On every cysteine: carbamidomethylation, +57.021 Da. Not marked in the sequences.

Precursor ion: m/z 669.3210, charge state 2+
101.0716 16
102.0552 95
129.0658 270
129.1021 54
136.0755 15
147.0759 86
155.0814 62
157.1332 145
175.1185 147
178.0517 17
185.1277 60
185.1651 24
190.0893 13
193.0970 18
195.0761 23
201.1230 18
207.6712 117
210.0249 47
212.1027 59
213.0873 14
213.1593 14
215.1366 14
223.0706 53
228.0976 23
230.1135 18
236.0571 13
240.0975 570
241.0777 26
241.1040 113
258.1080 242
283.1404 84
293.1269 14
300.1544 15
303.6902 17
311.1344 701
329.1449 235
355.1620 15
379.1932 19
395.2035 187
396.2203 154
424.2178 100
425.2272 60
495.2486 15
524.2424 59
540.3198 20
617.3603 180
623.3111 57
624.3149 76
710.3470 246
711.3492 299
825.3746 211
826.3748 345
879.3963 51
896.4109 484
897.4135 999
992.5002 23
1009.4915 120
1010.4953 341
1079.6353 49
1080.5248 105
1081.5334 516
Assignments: 175.1185 is y1; 395.2035 is y3; 524.2424 is y4; 623.3111 is y5; 710.3470 is y6; 825.3746 is y7; 896.4109 is y8; 1009.4915 is y9; 1080.5248 is y10; 258.1080 is b2; 329.1449 is b3; 240.0975 is b2-H2O; 241.0777 is b2-NH3; 311.1344 is b3-H2O; 424.2178 is b4-H2O; 495.2486 is b5-H2O; 102.0552 is a1; 230.1135 is a2; 157.1332 is AI-CO internal; 185.1277 is AI internal; 300.1544 is IAD internal; 101.0716 is imm Q; 136.0755 is imm Y
Rank 1: EQAIADSVEGYR (99%)
Theoretical neutral mass: 1336.6259 Da
Mass error: +1.1 ppm
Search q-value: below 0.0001
Observed mass: 1336.627 Da
Residues the ladder does not order: E1-Q2, G10-Y11

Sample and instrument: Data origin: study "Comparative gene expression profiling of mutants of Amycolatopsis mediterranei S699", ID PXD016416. Derived from Amycolatopsis mediterranei S699. Cells lysed in SDS/DTT buffer with heat-freeze cycles and bead beating, acetone/TCA precipitation, trypsin digestion (in-solution or in-gel), nanoLC C18 reversed-phase with data-dependent MS/MS on an Orbitrap. The digesting enzyme was trypsin. Instrument used: Q Exactive.